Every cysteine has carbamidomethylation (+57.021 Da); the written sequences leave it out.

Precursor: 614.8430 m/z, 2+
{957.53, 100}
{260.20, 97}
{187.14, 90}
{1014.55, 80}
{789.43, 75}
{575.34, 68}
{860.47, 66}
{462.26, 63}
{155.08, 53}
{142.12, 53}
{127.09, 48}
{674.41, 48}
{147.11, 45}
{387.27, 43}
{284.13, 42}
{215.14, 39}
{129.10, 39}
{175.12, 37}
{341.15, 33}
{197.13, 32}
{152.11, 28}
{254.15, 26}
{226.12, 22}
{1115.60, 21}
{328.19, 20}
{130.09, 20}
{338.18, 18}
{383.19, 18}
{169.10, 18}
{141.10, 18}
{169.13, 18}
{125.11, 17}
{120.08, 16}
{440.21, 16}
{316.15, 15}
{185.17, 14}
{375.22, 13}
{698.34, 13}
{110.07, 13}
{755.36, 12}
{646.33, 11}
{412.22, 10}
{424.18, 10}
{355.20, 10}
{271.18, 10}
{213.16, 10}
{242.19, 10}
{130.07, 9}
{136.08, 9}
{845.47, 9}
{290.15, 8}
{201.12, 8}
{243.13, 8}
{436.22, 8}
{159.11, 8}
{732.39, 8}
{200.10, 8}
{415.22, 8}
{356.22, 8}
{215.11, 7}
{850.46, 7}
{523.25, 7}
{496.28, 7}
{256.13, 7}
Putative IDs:
1. LTGPADVISDLK: 99%
Molecular formula: C54H93N13O19
Mass error: +0.3 ppm
Intensity explained: 75%
Bond coverage: 11 of 11
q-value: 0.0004
Marked peaks:
127.09	internal-GP-28
129.10	y1-18
130.09	y1-17
141.10	internal-PA-28
147.11	y1
155.08	internal-GP
169.10	internal-PA
185.17	internal-VI-28
187.14	a2
197.13	b2-18
201.12	internal-IS
213.16	internal-VI
215.11	internal-DV
215.14	b2
226.12	internal-GPA
242.19	y2-18
254.15	b3-18
256.13	internal-TGP
260.20	y2
284.13	internal-PAD
316.15	internal-ISD
328.19	internal-DVI
341.15	internal-GPAD
375.22	y3
383.19	internal-PADV
415.22	internal-DVIS
462.26	y4
496.28	internal-PADVI
575.34	y5
674.41	y6
789.43	y7
860.47	y8
957.53	y9
1014.55	y10
1115.60	y11

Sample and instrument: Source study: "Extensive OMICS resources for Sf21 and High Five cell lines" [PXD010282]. Species in the dataset: Spodoptera frugiperda and Trichoplusia ni. Sample conditions: strain: Sf21; material: cells; extract: tryptic peptides, high pH reversed-phase prefractionated; method: MaxQuant Andromeda peak list, HCD FTMS. The enzyme used for digestion was trypsin. Peaks come from MaxQuant's processed lists, in which most multiply charged fragments are given as 1+.